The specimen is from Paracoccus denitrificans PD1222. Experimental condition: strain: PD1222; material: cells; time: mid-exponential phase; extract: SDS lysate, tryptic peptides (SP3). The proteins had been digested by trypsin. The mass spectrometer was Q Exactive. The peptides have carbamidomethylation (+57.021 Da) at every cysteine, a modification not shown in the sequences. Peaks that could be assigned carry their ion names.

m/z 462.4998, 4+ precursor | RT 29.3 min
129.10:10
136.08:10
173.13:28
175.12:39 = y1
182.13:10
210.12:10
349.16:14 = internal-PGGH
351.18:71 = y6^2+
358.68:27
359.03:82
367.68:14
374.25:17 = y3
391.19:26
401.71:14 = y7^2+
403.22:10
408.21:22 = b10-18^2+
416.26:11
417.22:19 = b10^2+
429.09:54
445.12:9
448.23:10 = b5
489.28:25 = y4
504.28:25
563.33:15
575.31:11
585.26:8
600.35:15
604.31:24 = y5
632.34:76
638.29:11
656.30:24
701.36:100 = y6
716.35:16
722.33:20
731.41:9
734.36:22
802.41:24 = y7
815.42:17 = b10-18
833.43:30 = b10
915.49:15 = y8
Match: VPGGHVGAGTVLTPDDAKR (0.99)
Explained intensity: 44%
Protein's organism: Paracoccus denitrificans
Observed mass: 1845.970 Da
Another precursor seems to contribute: QQQEAAVGALSER (3+), giving y3 (391.19), y4 (504.28), y5 (575.31), b5 (585.26), y6 (632.34), b6 (656.30), y7 (731.41)